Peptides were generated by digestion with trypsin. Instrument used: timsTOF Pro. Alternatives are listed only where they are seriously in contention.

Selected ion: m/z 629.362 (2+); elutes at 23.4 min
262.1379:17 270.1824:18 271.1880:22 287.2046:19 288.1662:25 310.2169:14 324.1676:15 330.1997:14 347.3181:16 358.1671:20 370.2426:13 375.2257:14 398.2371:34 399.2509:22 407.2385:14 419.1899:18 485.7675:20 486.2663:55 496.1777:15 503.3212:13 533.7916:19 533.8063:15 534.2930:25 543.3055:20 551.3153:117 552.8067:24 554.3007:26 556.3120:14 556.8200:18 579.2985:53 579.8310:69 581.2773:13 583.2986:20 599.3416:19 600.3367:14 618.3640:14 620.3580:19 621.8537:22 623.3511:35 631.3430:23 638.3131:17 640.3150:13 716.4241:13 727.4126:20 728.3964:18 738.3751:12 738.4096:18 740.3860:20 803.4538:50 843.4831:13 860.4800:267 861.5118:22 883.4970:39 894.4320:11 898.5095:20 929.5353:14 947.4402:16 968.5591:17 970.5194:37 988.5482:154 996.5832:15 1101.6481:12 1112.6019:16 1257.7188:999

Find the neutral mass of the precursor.
From (m/z − 1.00728) × 2 we get 1256.709 Da.

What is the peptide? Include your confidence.
VGLQGSVNKIDK - confident, 99%

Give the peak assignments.
262.1379 y2
375.2257 y3
503.3212 y4
716.4241 y6
803.4538 y7
860.4800 y8
988.5482 y9
1101.6481 y10
551.3153 y10++
579.8310 y11++
270.1824 b3
398.2371 b4
883.4970 b9
996.5832 b10
556.3120 b11++
599.3416 y5-H2O
600.3367 y5-NH3
970.5194 y9-H2O
485.7675 y9-H2O++
486.2663 y9-NH3++
623.3511 b7-H2O
738.3751 b8-NH3
370.2426 a4
620.3580 precursor-H2O++
1257.7188 precursor

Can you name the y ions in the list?
y2, y3, y4, y6, y7, y8, y9, y10 and y11.

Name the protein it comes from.
Thrombospondin type 3 repeat-containing protein (SAMN05444388_109118, A0A1M5S404), residues 85 to 96 (shared; other genes: 1).

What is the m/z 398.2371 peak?
m/z 398.2371 is identified as b4, representing the first 4 residues (VGLQ), charge 1+.

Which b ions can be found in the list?
b3, b4, b9, b10 and b11.